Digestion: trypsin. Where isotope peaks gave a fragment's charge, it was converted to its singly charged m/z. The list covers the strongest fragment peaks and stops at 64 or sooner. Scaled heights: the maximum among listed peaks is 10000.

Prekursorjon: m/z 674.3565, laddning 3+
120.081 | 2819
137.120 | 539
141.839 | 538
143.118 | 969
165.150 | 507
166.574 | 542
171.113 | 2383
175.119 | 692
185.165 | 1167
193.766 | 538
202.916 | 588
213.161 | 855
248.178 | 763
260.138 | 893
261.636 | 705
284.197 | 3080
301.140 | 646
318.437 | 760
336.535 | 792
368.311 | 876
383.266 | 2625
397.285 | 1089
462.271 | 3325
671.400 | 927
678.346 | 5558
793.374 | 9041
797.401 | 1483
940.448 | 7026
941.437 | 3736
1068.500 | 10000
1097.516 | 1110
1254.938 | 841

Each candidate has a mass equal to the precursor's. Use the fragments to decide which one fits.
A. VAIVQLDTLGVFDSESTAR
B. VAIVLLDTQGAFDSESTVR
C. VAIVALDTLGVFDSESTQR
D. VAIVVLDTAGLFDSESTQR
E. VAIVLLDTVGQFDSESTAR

Answer: B
The b and y ion matches total 5 for A, 9 for B, 5 for C, 4 for D and 4 for E.

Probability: 99%
Marked peaks:
- 1068.500: y10
- 793.374: y7
- 940.448: y8
- 678.346: y6
- 462.271: y4
- 284.197: b3
- 120.081: imm. F
- 383.266: b4
- 171.113: b2
- 185.165: int IV-CO
- 397.285: int AIVL
- 143.118: a2
- 213.161: int IV
- 175.119: y1